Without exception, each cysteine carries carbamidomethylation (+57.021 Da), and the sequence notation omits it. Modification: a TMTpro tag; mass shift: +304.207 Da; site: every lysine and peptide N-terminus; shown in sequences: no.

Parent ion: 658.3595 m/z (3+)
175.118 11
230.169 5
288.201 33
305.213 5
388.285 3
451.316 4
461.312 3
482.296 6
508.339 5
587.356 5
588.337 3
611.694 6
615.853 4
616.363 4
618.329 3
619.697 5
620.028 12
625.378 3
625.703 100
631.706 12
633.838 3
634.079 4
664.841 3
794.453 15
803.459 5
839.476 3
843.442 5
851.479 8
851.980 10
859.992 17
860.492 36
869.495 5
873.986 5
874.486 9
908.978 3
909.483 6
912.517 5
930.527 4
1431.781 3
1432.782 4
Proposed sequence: RGS(ph)LPDQKDLR
Certainty: 99%
PTMs: phosphorylation on S3; Molecular formula: C69[13C]14H144N21[15N]4O27P; Calculated monoisotopic mass: 1972.0752 Da; Explained intensity: 49%; Bonds covered: 5 of 10; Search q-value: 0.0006; Measured neutral mass: 1972.057 Da
Peak identities: precursor-H3PO4+++ 625.703, y2 288.201, b9-H3PO4++ 794.453, y1 175.118, y5++ 482.296, b9++ 843.442, b6-H3PO4 912.517, whole tag 305.213, b3-H3PO4 587.356, b1 461.312, y7++ 588.337

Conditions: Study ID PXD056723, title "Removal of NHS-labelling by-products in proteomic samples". The study covers Homo sapiens and Bos taurus. Tryptic digests labelled with TMTpro, quenched/treated with Tris, hydroxylamine or methylamine (or methanol, ammonium hydroxide for protein mix, 3 h); channels pooled and phosphopeptides enriched with magnetic Zr IMAC beads; LC-MS/MS on Orbitrap Ascend. Sample details: strain: Expi293; material: cell line tryptic peptides; treatment: pooled quench conditions; extract: phosphopeptide enriched (Zr IMAC); pooled channels: Tris, hydroxylamine, methylamine quench. Enzymatic digestion was performed using trypsin. Spectra were acquired by HCD fragmentation; the instrument was Orbitrap Ascend.